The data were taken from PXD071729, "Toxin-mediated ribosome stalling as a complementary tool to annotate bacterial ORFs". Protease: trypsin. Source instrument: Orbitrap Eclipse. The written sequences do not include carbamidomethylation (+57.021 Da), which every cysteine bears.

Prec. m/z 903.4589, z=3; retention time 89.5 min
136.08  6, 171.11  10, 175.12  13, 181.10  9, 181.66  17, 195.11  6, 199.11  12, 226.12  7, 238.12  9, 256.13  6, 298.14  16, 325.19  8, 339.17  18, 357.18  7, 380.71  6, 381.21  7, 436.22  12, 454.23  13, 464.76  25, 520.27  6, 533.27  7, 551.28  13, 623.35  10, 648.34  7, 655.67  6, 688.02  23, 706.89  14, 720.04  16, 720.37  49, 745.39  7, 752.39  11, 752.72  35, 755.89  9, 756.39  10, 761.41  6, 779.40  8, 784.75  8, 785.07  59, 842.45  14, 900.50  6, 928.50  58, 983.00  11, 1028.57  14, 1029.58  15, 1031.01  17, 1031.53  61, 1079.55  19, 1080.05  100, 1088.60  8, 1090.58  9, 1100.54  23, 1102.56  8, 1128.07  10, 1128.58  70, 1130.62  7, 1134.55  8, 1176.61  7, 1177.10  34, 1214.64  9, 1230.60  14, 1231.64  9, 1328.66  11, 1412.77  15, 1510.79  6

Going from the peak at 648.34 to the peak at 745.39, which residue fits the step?
The spacing of 97.05 matches proline (P), whose residue mass is 97.05.

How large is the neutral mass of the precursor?
Neutral mass: 2707.355 Da; formula: (m/z − 1.00728) × 3.

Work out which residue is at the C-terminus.
Residue: arginine (R).

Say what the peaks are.
175.12 -> y1; 238.12 -> b3-H2O; 256.13 -> b3; 298.14 -> internal-PAE; 339.17 -> b4-H2O; 357.18 -> b4; 380.71 -> y6++; 436.22 -> b5-H2O; 454.23 -> b5; 464.76 -> y8++; 520.27 -> internal-PPPVE; 533.27 -> b6-H2O; 551.28 -> b6; 623.35 -> y5; 648.34 -> b7; 745.39 -> b8; 755.89 -> y14++; 756.39 -> y14++ 13C; 842.45 -> b9; 928.50 -> y8; 1031.01 -> y19++; 1079.55 -> y20++; 1100.54 -> y10; 1128.07 -> y21++; 1176.61 -> y22++; 1510.79 -> y14

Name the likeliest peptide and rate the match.
TGPTPPPPPVEQPAELGDPAHTSLFR
Match confidence: near certain, 98%